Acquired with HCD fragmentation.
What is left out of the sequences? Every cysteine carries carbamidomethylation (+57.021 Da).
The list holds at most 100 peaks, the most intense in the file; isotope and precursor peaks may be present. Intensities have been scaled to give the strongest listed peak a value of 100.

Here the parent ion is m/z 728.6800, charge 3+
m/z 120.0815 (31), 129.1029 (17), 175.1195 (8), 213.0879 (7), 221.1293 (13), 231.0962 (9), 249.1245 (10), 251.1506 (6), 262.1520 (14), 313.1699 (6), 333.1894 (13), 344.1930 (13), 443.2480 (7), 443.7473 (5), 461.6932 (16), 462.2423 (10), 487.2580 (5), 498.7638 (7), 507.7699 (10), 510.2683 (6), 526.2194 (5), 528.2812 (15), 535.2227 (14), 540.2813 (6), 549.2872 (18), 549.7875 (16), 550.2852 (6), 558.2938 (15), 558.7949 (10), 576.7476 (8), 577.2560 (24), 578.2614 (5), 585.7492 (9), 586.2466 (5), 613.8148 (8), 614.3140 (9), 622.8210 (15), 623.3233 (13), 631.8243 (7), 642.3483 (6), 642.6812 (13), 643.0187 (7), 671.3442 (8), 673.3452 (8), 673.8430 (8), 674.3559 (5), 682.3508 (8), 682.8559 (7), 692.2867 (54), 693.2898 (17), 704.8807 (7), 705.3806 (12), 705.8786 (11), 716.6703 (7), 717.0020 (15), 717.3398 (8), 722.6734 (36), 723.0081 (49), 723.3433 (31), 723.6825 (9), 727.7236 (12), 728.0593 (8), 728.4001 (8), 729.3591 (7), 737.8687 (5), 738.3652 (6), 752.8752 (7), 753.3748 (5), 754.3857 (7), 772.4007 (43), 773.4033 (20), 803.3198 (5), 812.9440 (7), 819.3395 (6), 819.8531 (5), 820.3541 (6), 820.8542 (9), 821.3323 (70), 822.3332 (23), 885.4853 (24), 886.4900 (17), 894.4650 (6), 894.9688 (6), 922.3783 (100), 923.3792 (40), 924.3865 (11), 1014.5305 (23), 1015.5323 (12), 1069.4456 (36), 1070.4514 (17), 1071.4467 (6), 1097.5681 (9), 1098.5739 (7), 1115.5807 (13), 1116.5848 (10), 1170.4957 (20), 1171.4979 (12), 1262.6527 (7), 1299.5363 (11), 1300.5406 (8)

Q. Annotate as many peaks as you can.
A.
175.12 → y_1 +R
262.15 → y_2 +S
333.19 → y_3 +A
577.26 → y_5 +DE
692.29 → y_6 +D
821.33 → y_7 +E
922.38 → y_8 +T
461.69 → y_8++
1069.45 → y_9 +F
535.22 → y_9++
1170.50 → y_10 +T
585.75 → y_10++
1299.54 → y_11 +E
344.19 → b_3 +KNT
221.13 → b_4++ +P
528.28 → b_5 +S
313.17 → b_6++ +P
772.40 → b_7 +F
885.49 → b_8 +I
443.25 → b_8++
1014.53 → b_9 +E
507.77 → b_9++
1115.58 → b_10 +T
558.29 → b_10++
1262.65 → b_11 +F
631.82 → b_11++
682.35 → b_12++ +T
803.32 → y_7-H2O
526.22 → y_9-H2O++
576.75 → y_10-H2O++
820.35 → y_14-NH3++
510.27 → b_5-H2O
754.39 → b_7-H2O
498.76 → b_9-H2O++
1097.57 → b_10-H2O
549.29 → b_10-H2O++
622.82 → b_11-H2O++
673.35 → b_12-H2O++
673.84 → b_12-NH3++
737.87 → b_13-H2O++
738.37 → b_13-NH3++
722.67 → precursor-H2O+++
213.09 → internal-ET-H2O
231.10 → internal-ET
249.12 → internal-TF
487.26 → internal-PFIE
671.34 → internal-PSPFIE
120.08 → imm F
443.75 → b_8++ 13C
549.79 → b_10-H2O++ 13C
550.29 → b_10-H2O++ 13C2
558.79 → b_10++ 13C
578.26 → y_5 13C
586.25 → y_10++ 13C
623.32 → b_11-H2O++ 13C
682.86 → b_12++ 13C
693.29 → y_6 13C
723.01 → precursor-H2O+++ 13C
723.34 → precursor-H2O+++ 13C2
723.68 → precursor-H2O+++ 13C3
773.40 → b_7 13C
820.85 → y_14-NH3++ 13C
822.33 → y_7 13C
886.49 → b_8 13C
923.38 → y_8 13C
924.39 → y_8 13C2
1015.53 → b_9 13C
1070.45 → y_9 13C
1071.45 → y_9 13C2
1098.57 → b_10-H2O 13C
1116.58 → b_10 13C
1171.50 → y_10 13C
1300.54 → y_11 13C

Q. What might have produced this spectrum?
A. KNTPSPFIETFTEDDEASR
Probability correct: 99%
Other contenders: nothing close

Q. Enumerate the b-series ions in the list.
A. b3, b4, b5, b6, b7, b8, b9, b10, b11 and b12.

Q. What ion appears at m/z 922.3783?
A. The peak at m/z 922.3783 belongs to y_8, i.e. the last 8 residues (TEDDEASR), charge 1+.

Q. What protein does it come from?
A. Glutamate--cysteine ligase catalytic subunit (GCLC, P48506), residues 211 to 229.